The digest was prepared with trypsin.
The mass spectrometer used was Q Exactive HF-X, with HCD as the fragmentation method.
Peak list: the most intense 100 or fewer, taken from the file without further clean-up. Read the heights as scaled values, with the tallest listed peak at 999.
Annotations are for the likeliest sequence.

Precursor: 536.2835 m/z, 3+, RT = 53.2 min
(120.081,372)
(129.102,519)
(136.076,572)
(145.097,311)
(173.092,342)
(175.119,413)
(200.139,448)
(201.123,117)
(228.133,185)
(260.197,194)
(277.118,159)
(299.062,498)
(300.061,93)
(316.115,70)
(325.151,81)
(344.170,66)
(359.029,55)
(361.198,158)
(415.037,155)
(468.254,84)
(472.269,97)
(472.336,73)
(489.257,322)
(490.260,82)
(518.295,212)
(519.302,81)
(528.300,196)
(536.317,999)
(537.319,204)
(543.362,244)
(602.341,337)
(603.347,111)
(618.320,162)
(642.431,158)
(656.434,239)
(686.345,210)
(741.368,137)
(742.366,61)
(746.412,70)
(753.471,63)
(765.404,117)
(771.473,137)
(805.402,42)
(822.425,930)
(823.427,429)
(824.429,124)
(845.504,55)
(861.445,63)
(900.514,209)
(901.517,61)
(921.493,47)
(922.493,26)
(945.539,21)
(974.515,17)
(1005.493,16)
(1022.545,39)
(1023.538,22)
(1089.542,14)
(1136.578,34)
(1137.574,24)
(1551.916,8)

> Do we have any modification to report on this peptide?
No reportable modification.

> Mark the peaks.
y1 +R = 175.119, y2 +W = 361.198, y3 +Q = 489.257, y4 +L = 602.341, y5 +Y = 765.404, y6 +G = 822.425, y7 +V = 921.493, y8 +T = 1022.545, y9 +N = 1136.578, b2 +NL = 228.133, b6 = 686.345, b9 +VGY = 1005.493, y2-NH3 = 344.170, y6-NH3 = 805.402, b3-H2O = 325.151, a2 = 200.139, internal-TV = 201.123, Imm-Y = 136.076, y3 iso1 = 490.260, y4 iso1 = 603.347, y6 iso1 = 823.427, y6 iso2 = 824.429, y7 iso1 = 922.493, y9 iso1 = 1137.574

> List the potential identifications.
NLDKNTVGYLQWR [0.99]
Another precursor seems to contribute: TAEEVAALIR [z=2] - b2 = 173.092, y5 = 543.362, y6 = 642.431, y7 = 771.473, y8 = 900.514